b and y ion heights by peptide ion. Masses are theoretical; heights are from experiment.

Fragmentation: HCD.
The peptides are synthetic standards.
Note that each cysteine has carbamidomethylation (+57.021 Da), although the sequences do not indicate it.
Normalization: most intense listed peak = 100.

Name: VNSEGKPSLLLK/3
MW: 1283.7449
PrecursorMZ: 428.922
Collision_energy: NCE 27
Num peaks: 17
147.113 25 y1
214.119 22 b2
260.197 16 y2
301.151 2 b3
335.729 13 y6(2+)
373.281 7 y3
399.776 2 y7(2+)
428.287 18 y8(2+)
486.365 3 y4
492.808 10 y9(2+)
536.324 86 y10(2+)
573.397 5 y5
593.346 100 y11(2+)
670.450 82 y6
798.545 3 y7
855.566 22 y8
984.609 5 y9

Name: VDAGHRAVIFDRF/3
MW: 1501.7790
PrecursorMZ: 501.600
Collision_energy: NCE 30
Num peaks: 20
166.086 8 y1
215.103 15 b2
286.140 1 b3
318.664 3 b6(2+)
322.187 8 y2
354.183 3 b7(2+)
403.717 5 b8(2+)
437.214 3 y3
512.290 2 y8(2+)
580.820 8 y9(2+)
584.283 10 y4
609.331 20 y10(2+)
636.321 2 b6
644.849 72 y11(2+)
697.367 10 y5
702.363 100 y12(2+)
707.358 4 b7
796.435 2 y6
806.427 2 b8
867.472 2 y7

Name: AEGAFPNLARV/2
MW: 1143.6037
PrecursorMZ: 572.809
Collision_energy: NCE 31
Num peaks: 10
201.087 9 b2
258.108 19 b3
329.146 9 b4
335.206 8 y6(2+)
408.740 3 y7(2+)
572.352 100 y5
669.404 65 y6
816.473 23 y7
887.510 5 y8
944.531 26 y9

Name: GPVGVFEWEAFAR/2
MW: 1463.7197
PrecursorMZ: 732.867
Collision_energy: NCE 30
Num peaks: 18
155.081 66 b2
175.119 8 y1
246.156 5 y2
254.150 38 b3
311.171 31 b4
393.224 7 y3
410.240 21 b5
454.717 3 y7(2+)
464.262 16 y4
557.308 4 b6
593.304 15 y5
704.356 3 y12(2+)
779.383 34 y6
908.426 30 y7
1055.495 100 y8
1154.563 17 y9
1211.584 78 y10
1310.653 17 y11

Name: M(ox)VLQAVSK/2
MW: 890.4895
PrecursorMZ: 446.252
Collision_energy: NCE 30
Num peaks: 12
147.113 24 y1
234.145 50 y2
247.111 27 b2
323.200 4 y6(2+)
333.213 19 y3
360.195 16 b3
404.250 34 y4
488.254 3 b4
532.309 36 y5
559.291 6 b5
645.393 100 y6
744.461 15 y7